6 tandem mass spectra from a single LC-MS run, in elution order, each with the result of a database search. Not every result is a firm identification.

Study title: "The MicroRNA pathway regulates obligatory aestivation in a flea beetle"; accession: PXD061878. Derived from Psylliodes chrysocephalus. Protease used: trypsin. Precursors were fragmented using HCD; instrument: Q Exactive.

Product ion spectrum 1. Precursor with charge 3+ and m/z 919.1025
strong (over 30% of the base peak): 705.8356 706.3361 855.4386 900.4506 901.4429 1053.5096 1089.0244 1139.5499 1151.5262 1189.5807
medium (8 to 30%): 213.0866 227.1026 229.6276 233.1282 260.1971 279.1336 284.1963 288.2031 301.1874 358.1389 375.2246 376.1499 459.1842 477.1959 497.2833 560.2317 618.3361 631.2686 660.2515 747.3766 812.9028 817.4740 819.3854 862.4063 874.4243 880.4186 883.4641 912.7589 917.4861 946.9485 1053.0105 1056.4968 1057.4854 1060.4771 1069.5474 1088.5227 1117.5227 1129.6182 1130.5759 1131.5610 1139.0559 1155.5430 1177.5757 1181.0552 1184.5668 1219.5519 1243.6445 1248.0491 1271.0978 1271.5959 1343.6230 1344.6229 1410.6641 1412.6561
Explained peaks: 260.20 = y2 +LK; 375.22 = y3 +D; 883.46 = y8; 1069.55 = y9 +W; 1184.57 = y10 +D; 1410.66 = y12 +PE; 705.84 = y12²⁺; 1053.01 = y19²⁺; 1088.52 = y20²⁺ +A; 1139.06 = y21²⁺ +T; 1189.58 = y22²⁺ +T; 1271.10 = y23²⁺ +Y; 213.09 = b2 +DP; 376.15 = b3 +Y; 477.20 = b4 +T; 862.41 = b8; 1117.52 = b11 +PGT; 1343.62 = b13 +PE; 1181.06 = y22-NH3²⁺; 358.14 = b3-H2O; 459.18 = b4-H2O; 560.23 = b5-H2O; 631.27 = b6-H2O; 912.76 = precursor-NH3³⁺; 706.34 = y12²⁺ M+1; 1053.51 = y19²⁺ M+1; 1089.02 = y20²⁺ M+1; 1139.55 = y21²⁺ M+1; 1271.60 = y23²⁺ M+1; 1344.62 = b13 M+1
Candidates, best first:
  DPYTTAGRPGTPEPEDWSANHVDLK as its M+2 isotope | confident, 99%
Cleavages seen: 13 of 24
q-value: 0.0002
Observed mass: 2754.286 Da (M+2 peak)

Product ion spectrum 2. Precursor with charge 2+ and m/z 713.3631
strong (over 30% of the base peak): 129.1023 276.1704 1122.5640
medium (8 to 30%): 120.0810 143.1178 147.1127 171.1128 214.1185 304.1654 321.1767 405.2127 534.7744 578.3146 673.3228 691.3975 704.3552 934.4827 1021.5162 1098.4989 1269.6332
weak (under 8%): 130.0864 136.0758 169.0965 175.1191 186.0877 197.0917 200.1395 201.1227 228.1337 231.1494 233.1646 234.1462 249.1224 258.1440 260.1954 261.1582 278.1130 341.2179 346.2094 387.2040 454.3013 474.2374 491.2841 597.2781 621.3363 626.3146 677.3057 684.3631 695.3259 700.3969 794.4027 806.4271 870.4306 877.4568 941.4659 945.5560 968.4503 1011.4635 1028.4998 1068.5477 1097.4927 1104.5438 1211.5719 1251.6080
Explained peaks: 147.11 = y1 +K; 234.15 = y2 +S; 321.18 = y3 +S; 491.28 = y5 +GI; 578.31 = y6 +S; 691.40 = y7 +L; 806.43 = y8 +D; 877.46 = y9 +A; 934.48 = y10 +G; 1021.52 = y11 +S; 1122.56 = y12 +T; 1269.63 = y13 +F; 304.17 = b2 +(cam)-VF; 405.21 = b3 +T; 130.09 = y1-NH3; 1104.54 = y12-H2O; 626.31 = y13-H2O²⁺; 387.20 = b3-H2O; 474.24 = b4-H2O; 129.10 = a1; 276.17 = a2; 704.36 = precursor-H2O²⁺; 143.12 = int GI-CO; 171.11 = int GI; 201.12 = int LS; 249.12 = int FT; 258.14 = int LSG; 120.08 = immonium F
Candidates, best first:
  (cam)-VFTSGADLSGISSK | likely, 70%
Observed mass: 1424.712 Da

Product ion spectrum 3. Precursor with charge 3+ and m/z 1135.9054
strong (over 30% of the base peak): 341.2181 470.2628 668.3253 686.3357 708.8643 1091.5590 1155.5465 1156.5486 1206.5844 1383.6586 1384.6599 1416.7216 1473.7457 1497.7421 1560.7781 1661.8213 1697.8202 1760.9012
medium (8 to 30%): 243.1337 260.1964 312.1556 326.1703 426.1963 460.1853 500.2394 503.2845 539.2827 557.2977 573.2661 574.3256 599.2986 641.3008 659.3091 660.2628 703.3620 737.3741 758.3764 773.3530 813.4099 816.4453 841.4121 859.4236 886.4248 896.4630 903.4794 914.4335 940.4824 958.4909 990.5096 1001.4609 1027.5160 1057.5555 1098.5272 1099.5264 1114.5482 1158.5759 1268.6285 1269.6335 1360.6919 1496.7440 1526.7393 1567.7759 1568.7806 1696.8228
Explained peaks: 260.20 = y2 +IK; 503.28 = y4 +NE; 574.33 = y5 +A; 703.36 = y6 +E; 816.45 = y7 +L; 903.48 = y8 +S; 990.51 = y9 +S; 1091.56 = y10 +T; 1206.58 = y11 +D; 1416.72 = y13 +PI; 708.86 = y13²⁺; 1473.75 = y14 +G; 737.37 = y14²⁺; 1560.78 = y15 +S; 1661.82 = y16 +T; 1760.90 = y17 +V; 341.22 = b3 +NII; 470.26 = b4 +E; 557.30 = b5 +S; 686.34 = b6 +E; 914.43 = b8 +PM; 1027.52 = b9 +L; 1114.55 = b10 +S; 539.28 = b5-H2O; 668.33 = b6-H2O; 1526.74 = b14-H2O; 243.13 = int IE; 326.17 = int PID; 659.31 = int PMLSTE
Candidates, best first:
  NIIESEPMLSTEVTVVTSGPIDTSSLEANEIK as its M+2 isotope | confident, 99%
Cleavages seen: 21 of 31
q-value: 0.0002
Observed mass: 3404.694 Da (M+2 peak)

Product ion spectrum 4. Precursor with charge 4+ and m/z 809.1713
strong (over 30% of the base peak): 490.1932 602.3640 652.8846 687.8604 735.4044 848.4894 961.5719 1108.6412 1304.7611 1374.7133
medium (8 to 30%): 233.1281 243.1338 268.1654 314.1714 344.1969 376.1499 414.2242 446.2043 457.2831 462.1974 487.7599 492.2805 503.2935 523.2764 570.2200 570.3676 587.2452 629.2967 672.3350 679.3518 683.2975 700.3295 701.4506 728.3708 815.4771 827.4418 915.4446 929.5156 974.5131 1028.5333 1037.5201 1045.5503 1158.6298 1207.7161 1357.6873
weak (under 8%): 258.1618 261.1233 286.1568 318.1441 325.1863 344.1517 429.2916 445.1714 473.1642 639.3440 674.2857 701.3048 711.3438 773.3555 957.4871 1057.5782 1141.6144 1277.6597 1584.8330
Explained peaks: 503.29 = y4; 602.36 = y5 +V; 815.48 = y7 +NV; 929.52 = y8 +N; 1057.58 = y9 +Q; 1277.66 = y11 +GY; 639.34 = y11²⁺; 1374.71 = y12 +P; 687.86 = y12²⁺; 1584.83 = y14 +PI; 1037.52 = y18²⁺; 286.16 = b2 +WV; 629.30 = b5 +NTQ; 728.37 = b6 +V; 827.44 = b7 +V; 974.51 = b8 +F; 1045.55 = b9 +A; 1158.63 = b10 +L; 1357.69 = y12-NH3; 679.35 = y12-NH3²⁺; 735.40 = y13-H2O²⁺; 711.34 = b6-NH3; 957.49 = b8-NH3; 1028.53 = b9-NH3; 1141.61 = b10-NH3; 258.16 = a2; 233.13 = int PY-CO; 261.12 = int PY; 268.17 = int IPG; 318.14 = int PGY; 325.19 = int NPI; 376.15 = int PYD; 446.20 = int PGYQ; 490.19 = int PYDN; 587.25 = int PYDNP; 674.29 = int PGYQNN; 700.33 = int PYDNPI
Candidates, best first:
  WVNTQVVFALPYDNPIPGYQNNVVNTLR as its M+2 isotope | confident, 98%
Cleavages seen: 15 of 27
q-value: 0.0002
Observed mass: 3232.656 Da (M+2 peak)

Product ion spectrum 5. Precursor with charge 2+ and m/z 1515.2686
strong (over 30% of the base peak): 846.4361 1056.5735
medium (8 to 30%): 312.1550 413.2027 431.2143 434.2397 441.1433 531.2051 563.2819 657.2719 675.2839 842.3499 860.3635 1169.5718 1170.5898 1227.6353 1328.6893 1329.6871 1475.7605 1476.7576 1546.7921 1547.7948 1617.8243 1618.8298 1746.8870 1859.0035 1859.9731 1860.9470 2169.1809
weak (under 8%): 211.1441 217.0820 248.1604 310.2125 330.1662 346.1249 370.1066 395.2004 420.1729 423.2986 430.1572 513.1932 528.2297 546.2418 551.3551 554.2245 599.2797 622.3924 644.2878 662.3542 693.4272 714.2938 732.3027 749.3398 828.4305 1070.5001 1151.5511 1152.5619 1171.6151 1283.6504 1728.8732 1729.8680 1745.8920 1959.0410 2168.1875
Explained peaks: 248.16 = y2 +TK; 434.24 = y3 +W; 563.28 = y4 +E; 662.35 = y5 +V; 846.44 = y7 +PS; 1056.57 = y9 +PI; 1227.64 = y11 +GN; 1328.69 = y12 +T; 1475.76 = y13 +F; 1546.79 = y14 +A; 1617.82 = y15 +A; 1746.89 = y16 +Q(deam); 1859.97 = y17 +I; 1959.04 = y18 +V; 2169.18 = y20 +PL; 217.08 = b2 +DT; 330.17 = b3 +I; 431.21 = b4 +T; 546.24 = b5 +D; 675.28 = b6 +E; 732.30 = b7 +G; 860.36 = b8 +Q; 1070.50 = b10 +PL; 1169.57 = b11 +V; 828.43 = y7-H2O; 1728.87 = y16-H2O; 312.16 = b3-H2O; 413.20 = b4-H2O; 528.23 = b5-H2O; 657.27 = b6-H2O; 714.29 = b7-H2O; 842.35 = b8-H2O; 1151.55 = b11-H2O; 211.14 = int PL; 310.21 = int PLV; 346.12 = int TDE; 423.30 = int PLVI; 430.16 = int DEGQ; 599.28 = int PSVEW; 1152.56 = b11-H2O M+1; 1329.69 = y12 M+1; 1476.76 = y13 M+1; 1547.79 = y14 M+1; 1618.83 = y15 M+1; 1729.87 = y16-H2O M+1
Candidates, best first:
  DTITDEGQPLVIQ(deam)AAFTGNPIPSVEWTK as its M+1 isotope | possible, 60%
  DTITDEGQPLVIQAAFTGNPIPSVEWTK as its M+2 isotope | unlikely, 25%
Either deamidation, or the instrument picked a heavier isotope.
Observed mass: 3028.523 Da (M+1 peak)

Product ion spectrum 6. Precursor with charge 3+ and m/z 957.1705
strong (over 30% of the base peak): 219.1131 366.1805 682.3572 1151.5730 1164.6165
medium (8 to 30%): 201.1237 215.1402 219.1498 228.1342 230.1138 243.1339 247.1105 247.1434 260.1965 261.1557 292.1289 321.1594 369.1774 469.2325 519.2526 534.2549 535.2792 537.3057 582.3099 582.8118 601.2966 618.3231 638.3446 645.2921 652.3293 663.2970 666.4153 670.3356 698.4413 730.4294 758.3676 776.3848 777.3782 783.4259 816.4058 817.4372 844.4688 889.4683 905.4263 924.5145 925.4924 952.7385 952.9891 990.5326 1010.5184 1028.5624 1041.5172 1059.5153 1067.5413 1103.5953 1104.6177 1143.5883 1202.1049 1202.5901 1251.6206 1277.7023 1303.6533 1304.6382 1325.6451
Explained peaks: 260.20 = y2 +LK; 730.43 = y6; 1164.62 = y10; 582.81 = y10²⁺; 1277.70 = y11 +L; 1103.60 = y20²⁺; 243.13 = b2 +EI; 534.25 = b4 +YQ; 663.30 = b5 +E; 776.38 = b6 +I; 889.47 = b7 +I; 645.29 = b5-H2O; 758.37 = b6-H2O; 215.14 = a2
Candidates, best first:
  EIYQEIISTIGDTQLPSYSDLLELK as its M+1 isotope | probable, 90%
Cleavages seen: 9 of 24
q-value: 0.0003
Observed mass: 2868.490 Da (M+1 peak)